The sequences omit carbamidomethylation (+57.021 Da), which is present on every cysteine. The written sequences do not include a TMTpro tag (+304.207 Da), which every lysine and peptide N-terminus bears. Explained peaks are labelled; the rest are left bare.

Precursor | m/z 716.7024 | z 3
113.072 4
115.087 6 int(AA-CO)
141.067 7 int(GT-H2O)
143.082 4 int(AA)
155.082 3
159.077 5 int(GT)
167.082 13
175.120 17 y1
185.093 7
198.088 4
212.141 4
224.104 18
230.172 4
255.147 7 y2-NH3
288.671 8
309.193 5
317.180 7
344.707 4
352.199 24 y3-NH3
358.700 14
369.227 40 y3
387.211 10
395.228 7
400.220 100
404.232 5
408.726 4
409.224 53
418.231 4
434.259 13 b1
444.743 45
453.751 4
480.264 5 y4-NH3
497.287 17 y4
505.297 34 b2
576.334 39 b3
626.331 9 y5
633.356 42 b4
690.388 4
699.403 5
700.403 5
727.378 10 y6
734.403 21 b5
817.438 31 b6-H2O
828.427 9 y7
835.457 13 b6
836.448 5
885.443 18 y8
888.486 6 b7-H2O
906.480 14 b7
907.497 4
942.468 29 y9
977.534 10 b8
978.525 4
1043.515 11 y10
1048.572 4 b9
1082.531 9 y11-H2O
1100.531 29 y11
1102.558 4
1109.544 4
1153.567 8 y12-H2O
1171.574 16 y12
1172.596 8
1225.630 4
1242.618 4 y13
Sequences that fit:
1. EAAGTTAAAGTGGTTEQPPR 99%
Mods: only the fixed ones
Elemental formula: C82[13C]7H147N25[15N]2O34
Monoisotopic mass: 2147.0779 Da
Precursor mass error: +3.5 ppm
Bonds covered: 18 of 19
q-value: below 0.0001
Protein: U4/U6.U5 tri-snRNP-associated protein 1 (Sart1, Q9Z315)
Position in protein: 12-31
Species: Mus musculus
Order not fixed by the main ion series: none

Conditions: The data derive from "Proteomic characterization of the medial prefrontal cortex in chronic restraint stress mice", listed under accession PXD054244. The sample comes from Mus musculus. Sample conditions: material: medial prefrontal cortex. Digestion: trypsin. Instrument used: Orbitrap Fusion Lumos.